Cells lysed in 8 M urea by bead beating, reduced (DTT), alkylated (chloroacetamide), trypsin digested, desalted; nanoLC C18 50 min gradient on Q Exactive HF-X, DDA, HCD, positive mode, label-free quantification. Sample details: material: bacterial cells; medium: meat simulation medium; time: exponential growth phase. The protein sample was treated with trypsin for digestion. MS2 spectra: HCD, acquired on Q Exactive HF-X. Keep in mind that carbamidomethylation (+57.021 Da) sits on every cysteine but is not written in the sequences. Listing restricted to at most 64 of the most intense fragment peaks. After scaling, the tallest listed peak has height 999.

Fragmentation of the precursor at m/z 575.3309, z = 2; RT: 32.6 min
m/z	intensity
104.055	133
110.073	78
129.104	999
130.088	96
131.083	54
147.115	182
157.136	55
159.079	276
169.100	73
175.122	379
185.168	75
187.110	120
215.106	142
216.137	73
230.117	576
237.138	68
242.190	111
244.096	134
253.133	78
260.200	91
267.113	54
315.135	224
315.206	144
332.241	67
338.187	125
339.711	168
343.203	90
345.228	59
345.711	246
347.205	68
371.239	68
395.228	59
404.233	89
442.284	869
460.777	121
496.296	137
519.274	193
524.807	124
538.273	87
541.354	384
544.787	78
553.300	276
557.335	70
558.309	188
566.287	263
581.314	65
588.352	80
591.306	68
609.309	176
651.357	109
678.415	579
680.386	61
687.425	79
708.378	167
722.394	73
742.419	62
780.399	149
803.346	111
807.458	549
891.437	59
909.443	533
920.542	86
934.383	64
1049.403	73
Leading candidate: TGAIEHVPVAR, probability 0.99
Modified residues: none; Error: +14.8 ppm; Share of listed intensity explained: 48%; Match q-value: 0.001; Neutral mass: 1148.647 Da; Peptide ends: one end was not made by the enzyme; Order not fixed by the main ion series: V9-A10
Marked peaks: immonium H (110.073) | a(2) (131.083) | b(2) (159.079) | y(1) (175.122) | b(3) (230.117) | int(HV) (237.138) | int(EH) (267.113) | a(4) (315.206) | y(6)++ (339.711) | b(4) (343.203) | y(3) (345.228) | y(7)-H2O++ (395.228) | y(7)++ (404.233) | y(4) (442.284) | y(8)++ (460.777) | y(9)++ (496.296) | y(10)++ (524.807) | y(5) (541.354) | a(6) (581.314) | b(6) (609.309) | y(6) (678.415) | a(7) (680.386) | b(7) (708.378) | y(7) (807.458) | y(8) (920.542)